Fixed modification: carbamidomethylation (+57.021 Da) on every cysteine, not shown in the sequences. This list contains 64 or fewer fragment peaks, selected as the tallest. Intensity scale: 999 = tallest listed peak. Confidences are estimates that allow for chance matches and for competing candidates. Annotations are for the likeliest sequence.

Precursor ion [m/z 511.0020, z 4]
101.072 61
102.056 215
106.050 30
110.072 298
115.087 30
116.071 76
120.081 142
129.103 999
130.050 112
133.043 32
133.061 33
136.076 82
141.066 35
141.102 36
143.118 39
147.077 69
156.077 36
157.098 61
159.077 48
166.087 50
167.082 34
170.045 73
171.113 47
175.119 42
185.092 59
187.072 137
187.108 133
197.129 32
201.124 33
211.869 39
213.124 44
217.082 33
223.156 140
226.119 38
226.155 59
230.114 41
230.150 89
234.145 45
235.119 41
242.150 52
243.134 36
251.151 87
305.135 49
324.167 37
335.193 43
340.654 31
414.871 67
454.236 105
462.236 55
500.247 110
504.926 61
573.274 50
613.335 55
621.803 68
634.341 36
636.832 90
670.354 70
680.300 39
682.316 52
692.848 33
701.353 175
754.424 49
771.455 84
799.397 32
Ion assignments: 102.056 is E immonium; 106.050 is y1; 110.072 is H immonium; 226.119 is b2-NH3; 234.145 is y2; 335.193 is y3; 414.871 is y12³⁺; 500.247 is b5; 573.274 is y11²⁺; 613.335 is b6; 621.803 is y12²⁺; 634.341 is y6; 670.354 is b7; 799.397 is b8
First choice: KNEAGLGEPSEASHAVETKS (confidence 90%)
Formula: C84H137N25O34
Error: +1.4 ppm
Explained intensity: 22%
Backbone bonds with an ion: 9 of 19
Precursor neutral mass: 2039.979 Da
Order not fixed by the main ion series: K1-G5, S10-H14, A15-E17

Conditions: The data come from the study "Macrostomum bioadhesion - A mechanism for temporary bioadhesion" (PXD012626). organism=Macrostomum lignano. Recorded for this sample: strain: DV1; material: tail tissue; extract: deglycosylated. The proteins were cleaved with Lys-N. Setup: Q Exactive, HCD.